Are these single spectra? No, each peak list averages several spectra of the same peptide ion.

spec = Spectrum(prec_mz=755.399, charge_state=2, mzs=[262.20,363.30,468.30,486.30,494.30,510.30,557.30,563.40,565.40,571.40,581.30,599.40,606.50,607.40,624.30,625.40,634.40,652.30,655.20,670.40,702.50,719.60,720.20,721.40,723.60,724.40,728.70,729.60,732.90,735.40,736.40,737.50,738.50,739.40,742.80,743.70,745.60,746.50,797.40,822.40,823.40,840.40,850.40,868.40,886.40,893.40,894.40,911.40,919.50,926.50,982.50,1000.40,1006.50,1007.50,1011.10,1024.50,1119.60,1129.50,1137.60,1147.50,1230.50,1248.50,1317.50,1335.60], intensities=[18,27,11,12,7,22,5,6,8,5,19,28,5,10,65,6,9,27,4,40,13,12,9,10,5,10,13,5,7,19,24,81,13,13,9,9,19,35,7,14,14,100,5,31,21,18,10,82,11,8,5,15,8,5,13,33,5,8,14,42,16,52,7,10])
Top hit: SSVVLIASENFTSR (confidence 99%)
PTMs: none
Formula: C65H108N18O23
Intensity explained: 70%
Cleavages seen: 8 of 13
Stretches of unproven order: S1-V4, S8-E9, S13-R14
Peak identities:
262.20,y2
363.30,y3
468.30,b5-H2O
486.30,b5
510.30,y4
571.40,a6
581.30,b6-H2O
599.40,b6
624.30,y5
625.40,y5 M+1
652.30,b7-H2O
670.40,b7
735.40,y6-H2O
736.40,y6-NH3
739.40,b8-H2O
746.50,parent-H2O 2+
822.40,y7-H2O
823.40,y7-NH3
840.40,y7
868.40,b9-H2O
886.40,b9
893.40,y8-H2O
911.40,y8
982.50,b10-H2O
1000.40,b10
1006.50,y9-H2O
1024.50,y9
1129.50,b11-H2O
1137.60,y10
1147.50,b11
1248.50,b12
1335.60,b13 or y12

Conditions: The sample was taken from Schizosaccharomyces pombe. Spectra were acquired by CID fragmentation. The fragment scans are low resolution (about ±0.5 m/z).